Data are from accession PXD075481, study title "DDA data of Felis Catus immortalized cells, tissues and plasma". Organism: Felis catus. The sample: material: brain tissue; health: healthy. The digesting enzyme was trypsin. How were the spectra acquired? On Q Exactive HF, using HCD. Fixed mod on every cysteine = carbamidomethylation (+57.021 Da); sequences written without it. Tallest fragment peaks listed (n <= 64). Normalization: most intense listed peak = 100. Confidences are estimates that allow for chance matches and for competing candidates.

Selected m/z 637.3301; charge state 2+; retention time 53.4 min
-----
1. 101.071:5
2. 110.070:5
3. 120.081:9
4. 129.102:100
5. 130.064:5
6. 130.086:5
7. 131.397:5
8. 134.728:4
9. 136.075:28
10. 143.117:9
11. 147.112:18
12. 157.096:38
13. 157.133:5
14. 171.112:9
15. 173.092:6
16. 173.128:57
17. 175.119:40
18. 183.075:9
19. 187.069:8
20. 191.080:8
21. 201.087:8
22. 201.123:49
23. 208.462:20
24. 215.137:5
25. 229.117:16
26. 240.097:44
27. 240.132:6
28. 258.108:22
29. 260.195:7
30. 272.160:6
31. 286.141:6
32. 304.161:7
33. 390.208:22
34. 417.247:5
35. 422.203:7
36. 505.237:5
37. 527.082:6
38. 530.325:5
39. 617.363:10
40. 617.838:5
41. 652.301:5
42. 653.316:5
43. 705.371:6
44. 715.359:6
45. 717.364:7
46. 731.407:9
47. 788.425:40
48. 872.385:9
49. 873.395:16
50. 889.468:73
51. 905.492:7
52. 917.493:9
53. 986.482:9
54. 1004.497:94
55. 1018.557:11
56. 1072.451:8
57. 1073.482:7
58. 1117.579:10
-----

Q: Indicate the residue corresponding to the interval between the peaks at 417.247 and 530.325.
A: The gap equals 113.078 and corresponds to leucine or isoleucine (L/I), which has a residue mass of 113.084.

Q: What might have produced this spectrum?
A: GVIDTGNSLIER (strong)

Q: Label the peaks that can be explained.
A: 129.10 a2+, 157.10 b2+, 175.12 y1+, 229.12 internal-ID, 304.16 y2+, 417.25 y3+, 530.33 y4+, 617.36 y5+, 731.41 y6+, 788.43 y7+, 889.47 y8+, 986.48 y9-H2O+, 1004.50 y9+, 1117.58 y10+
Looks chimeric with: SLAEGYFDSAGR, charge 2, m/z 636.80; its peaks: 201.12 b2+, 272.16 b3+, 390.21 y4+, 505.24 y5+, 652.30 y6+, 872.39 y8+